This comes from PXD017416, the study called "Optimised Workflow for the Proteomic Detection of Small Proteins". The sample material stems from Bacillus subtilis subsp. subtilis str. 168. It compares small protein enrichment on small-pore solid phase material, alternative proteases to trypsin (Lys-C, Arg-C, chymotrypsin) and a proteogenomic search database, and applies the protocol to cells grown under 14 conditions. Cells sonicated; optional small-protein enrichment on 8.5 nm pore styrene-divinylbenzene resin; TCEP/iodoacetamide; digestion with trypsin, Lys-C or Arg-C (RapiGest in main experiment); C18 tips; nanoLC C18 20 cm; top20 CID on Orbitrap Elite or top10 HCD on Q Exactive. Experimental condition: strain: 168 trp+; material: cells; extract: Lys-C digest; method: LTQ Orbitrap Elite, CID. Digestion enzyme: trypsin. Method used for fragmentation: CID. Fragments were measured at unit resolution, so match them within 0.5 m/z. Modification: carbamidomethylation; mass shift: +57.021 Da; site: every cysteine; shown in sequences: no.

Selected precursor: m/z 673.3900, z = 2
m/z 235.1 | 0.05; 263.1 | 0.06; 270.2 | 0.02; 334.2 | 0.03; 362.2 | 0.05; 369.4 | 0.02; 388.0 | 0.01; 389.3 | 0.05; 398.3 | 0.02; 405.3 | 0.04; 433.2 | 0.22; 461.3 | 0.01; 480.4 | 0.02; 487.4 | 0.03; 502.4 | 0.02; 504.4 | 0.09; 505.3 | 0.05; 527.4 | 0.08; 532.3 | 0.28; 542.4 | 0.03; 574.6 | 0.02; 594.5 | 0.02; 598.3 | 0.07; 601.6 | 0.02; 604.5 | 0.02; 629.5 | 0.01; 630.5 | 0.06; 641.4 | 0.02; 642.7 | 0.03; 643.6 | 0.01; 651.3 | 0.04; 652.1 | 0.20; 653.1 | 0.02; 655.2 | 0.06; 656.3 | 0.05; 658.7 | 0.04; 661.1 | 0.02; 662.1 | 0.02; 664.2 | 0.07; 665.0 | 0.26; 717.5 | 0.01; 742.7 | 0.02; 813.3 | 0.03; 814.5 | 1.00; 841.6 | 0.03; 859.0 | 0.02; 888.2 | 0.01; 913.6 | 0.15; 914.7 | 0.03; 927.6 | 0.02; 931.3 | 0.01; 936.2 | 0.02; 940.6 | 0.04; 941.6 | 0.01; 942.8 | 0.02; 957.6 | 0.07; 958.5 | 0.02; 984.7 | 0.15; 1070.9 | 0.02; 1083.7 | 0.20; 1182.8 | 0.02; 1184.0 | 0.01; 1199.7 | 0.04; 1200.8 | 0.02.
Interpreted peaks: 505.3: y4, 814.5: y7, 913.6: y8, 984.7: y9, 1083.7: y10, 542.4: y10 2+, 263.1: b2, 362.2: b3, 433.2: b4, 532.3: b5, 841.6: b8, 1199.7: b11, 235.1: a2, 334.2: a3, 405.3: a4, 504.4: a5, 914.7: y8 isotope, 1200.8: b11 isotope
Best candidate: YVVAVPLVTEQK
Assignment confidence: almost certain, 99%
Also possible: n/a
Formula: C63H104N14O18
Error: +0.1 ppm
Bond coverage: 6 of 11
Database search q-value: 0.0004
Protein match: Inosose isomerase (iolI, P42419)
Location: 100-111
Protein's organism: Bacillus subtilis
Precursor neutral mass: 1344.765 Da